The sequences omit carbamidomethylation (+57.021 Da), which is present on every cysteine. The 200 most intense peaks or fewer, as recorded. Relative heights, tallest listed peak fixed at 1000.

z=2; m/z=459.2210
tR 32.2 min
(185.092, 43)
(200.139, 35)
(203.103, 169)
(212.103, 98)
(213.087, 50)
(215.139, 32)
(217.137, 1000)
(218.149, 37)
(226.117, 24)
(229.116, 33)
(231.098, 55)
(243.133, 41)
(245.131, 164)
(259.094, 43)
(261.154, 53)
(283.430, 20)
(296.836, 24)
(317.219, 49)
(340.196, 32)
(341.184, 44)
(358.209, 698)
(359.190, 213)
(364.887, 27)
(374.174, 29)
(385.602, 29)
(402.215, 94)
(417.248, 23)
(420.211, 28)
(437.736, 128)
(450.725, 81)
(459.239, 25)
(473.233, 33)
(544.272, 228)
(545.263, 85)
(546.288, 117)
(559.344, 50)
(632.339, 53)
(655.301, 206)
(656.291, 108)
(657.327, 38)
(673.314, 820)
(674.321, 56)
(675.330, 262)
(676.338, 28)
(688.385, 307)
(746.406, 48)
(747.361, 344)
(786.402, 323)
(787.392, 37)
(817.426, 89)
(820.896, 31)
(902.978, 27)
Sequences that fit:
  MLQ[Deamidated]ADPNK | very high
Molecular formula: C38H64N10O14S
Intensity explained: 60%
Protein: RNA-splicing ligase RtcB homolog (RTCB, Q9Y3I0)
Taxon: Homo sapiens
Order taken from the database: N7-K8
Peak assignments: y2 = 261.154, y3 = 358.209, y4 = 473.233, y5 = 544.272, y6 = 673.314, y7 = 786.402, b2 = 245.131, b3 = 374.174, y3-H2O = 340.196, y3-NH3 = 341.184, y6-H2O = 655.301, y6-NH3 = 656.291, a2 = 217.137, int. DP-CO = 185.092, int. PN = 212.103, int. DP = 213.087, int. LQ[Deamidated]-CO = 215.139, int. LQ[Deamidated] = 243.133, y6 M+1 = 674.321

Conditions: The sample material stems from Homo sapiens. Protein digestion was performed with trypsin. The fragments were produced by HCD.